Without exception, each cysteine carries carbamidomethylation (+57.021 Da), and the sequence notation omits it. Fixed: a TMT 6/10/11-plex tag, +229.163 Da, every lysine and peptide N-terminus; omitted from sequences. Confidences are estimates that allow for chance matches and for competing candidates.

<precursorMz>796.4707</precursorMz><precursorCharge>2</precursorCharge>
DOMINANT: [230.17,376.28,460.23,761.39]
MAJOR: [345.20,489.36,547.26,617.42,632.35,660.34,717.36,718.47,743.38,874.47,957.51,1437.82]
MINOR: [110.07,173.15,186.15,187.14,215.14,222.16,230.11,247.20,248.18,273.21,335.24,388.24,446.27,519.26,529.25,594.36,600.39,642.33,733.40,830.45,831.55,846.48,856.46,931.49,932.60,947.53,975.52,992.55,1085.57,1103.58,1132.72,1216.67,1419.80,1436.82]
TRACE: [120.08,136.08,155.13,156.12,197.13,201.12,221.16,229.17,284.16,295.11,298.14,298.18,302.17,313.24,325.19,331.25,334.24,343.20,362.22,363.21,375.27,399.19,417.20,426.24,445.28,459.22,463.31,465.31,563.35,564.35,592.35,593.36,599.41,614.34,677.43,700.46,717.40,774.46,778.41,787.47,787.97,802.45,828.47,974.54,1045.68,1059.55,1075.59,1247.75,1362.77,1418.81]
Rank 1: N(+0.98)DSLTLTQLK - 99%
Chemical formula: C64[13C]8H124N14[15N]2O23
Precursor mass error: +2.1 ppm
Intensity explained: 76%
Backbone bonds with an ion: 9 of 9
From protein: Metal cation symporter ZIP14 (Slc39a14, Q75N73)
Order taken from the database: none
Peak identities:
* 187.14 = internal LT-CO
* 197.13 = internal LT-H2O
* 201.12 = internal SL
* 215.14 = internal LT
* 230.11 = internal TQ
* 230.17 = cleaved tag
* 284.16 = internal SLT-H2O
* 302.17 = internal SLT
* 325.19 = internal LTQ-H2O
* 343.20 = internal LTQ
* 345.20 = b1+
* 376.28 = y1+
* 417.20 = internal DSLT
* 460.23 = b2+
* 489.36 = y2+
* 519.26 = a3+
* 529.25 = b3-H2O+
* 547.26 = b3+
* 599.41 = y3-H2O+
* 600.39 = y3-NH3+
* 617.42 = y3+
* 632.35 = a4+
* 642.33 = b4-H2O+
* 660.34 = b4+
* 700.46 = y4-H2O+
* 718.47 = y4+
* 733.40 = a5+
* 743.38 = b5-H2O+
* 761.39 = b5+
* 787.47 = precursor-H2O++
* 787.97 = precursor-H2O++ M+1
* 831.55 = y5+
* 846.48 = a6+
* 856.46 = b6-H2O+
* 874.47 = b6+
* 932.60 = y6+
* 947.53 = a7+
* 957.51 = b7-H2O+
* 975.52 = b7+
* 1045.68 = y7+
* 1075.59 = a8+
* 1085.57 = b8-H2O+
* 1103.58 = b8+
* 1132.72 = y8+
* 1216.67 = b9+
* 1247.75 = y9+

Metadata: Sample organism: Mus musculus. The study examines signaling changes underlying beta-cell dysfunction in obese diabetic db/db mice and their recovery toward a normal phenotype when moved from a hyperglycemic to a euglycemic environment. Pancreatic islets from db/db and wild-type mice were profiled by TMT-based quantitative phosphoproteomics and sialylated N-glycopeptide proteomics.